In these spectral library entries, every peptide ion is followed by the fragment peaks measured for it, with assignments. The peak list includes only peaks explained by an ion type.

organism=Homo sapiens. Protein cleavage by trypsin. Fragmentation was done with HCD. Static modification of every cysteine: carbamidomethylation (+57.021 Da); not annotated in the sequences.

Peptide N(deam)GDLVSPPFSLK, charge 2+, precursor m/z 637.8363
145.06 33 a2
147.11 31 y1
173.06 91 b2
185.09 28 internal-SP
185.17 33 internal-LV-CO
201.12 60 internal-SL
213.16 32 internal-LV
229.12 66 internal-DL
270.07 37 b3-H2O
288.08 698 b3
342.18 30 internal-PPF
347.23 63 y3
373.17 234 a4
383.16 35 b4-H2O
401.17 272 b4
429.21 50 internal-SPPF
472.24 133 a5
500.24 64 b5
591.35 127 y5
670.39 74 y6-H2O
688.40 689 y6
757.42 70 y7-H2O
775.43 999 y7
874.50 387 y8
987.59 58 y9
Reliability: high

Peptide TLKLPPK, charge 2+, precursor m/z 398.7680
129.10 445 y1-H2O
130.09 52 y1-NH3
147.11 103 y1
183.15 17 internal-LP-CO
187.14 901 a2
211.14 66 internal-LP
215.14 116 b2
226.16 78 y2-H2O
242.19 20 internal-LK
244.17 264 y2
277.19 46 b5^2+
283.19 35 y5-NH3^2+
291.70 72 y5^2+
323.21 112 y3-H2O
341.22 999 y3
343.23 47 b3
348.24 46 y6^2+
438.31 80 b4-H2O
454.30 197 y4
456.32 221 b4
553.37 84 b5
582.40 359 y5
650.42 16 b6
695.48 57 y6
Reliability: high